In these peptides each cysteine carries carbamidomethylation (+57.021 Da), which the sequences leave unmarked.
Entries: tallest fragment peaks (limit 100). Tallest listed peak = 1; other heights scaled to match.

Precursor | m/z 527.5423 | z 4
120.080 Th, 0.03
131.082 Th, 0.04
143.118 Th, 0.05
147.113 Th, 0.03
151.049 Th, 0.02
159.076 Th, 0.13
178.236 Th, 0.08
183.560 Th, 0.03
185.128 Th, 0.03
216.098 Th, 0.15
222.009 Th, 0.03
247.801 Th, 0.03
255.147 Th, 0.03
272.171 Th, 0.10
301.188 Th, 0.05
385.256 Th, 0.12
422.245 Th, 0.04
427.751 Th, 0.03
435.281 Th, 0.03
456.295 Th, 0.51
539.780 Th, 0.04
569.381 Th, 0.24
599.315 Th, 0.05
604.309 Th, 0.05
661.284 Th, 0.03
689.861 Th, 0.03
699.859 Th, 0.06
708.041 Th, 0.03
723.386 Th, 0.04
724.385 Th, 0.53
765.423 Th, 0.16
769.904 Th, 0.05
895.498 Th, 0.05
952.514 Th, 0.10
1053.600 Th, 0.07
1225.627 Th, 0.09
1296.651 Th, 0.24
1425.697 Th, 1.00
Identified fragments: 272.171 -> y2 +PR, 385.256 -> y3 +I, 456.295 -> y4 +A, 569.381 -> y5 +L, 765.423 -> b6, 539.780 -> b9++ +PDT, 1225.627 -> b10 +F, 1296.651 -> b11 +A, 1425.697 -> b12 +E, 769.904 -> b13++ +I, 255.147 -> y2-NH3, 120.080 -> b2-NH3++, 604.309 -> b10-H2O++, 185.128 -> int LA, 661.284 -> int PDTFAE
Call: RVLMQHPDTFAEILAIPR (0.99)
Elemental formula: C95H155N27O25S
Error: -0.3 ppm
Explained intensity: 62%
Backbone bonds with an ion: 9 of 17
Taxon: Trichoplusia ni
Measured neutral mass: 2106.140 Da
Order taken from the database: R1-H6, P7-T9, P17-R18

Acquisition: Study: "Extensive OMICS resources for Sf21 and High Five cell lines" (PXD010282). Species listed for the study: Spodoptera frugiperda and Trichoplusia ni. The sample: strain: High Five; material: cells; extract: tryptic peptides, high pH reversed-phase prefractionated; method: MaxQuant Andromeda peak list, HCD FTMS. The proteins had been digested by trypsin. Fragment m/z values are singly charged equivalents where a charge could be assigned, and as recorded otherwise.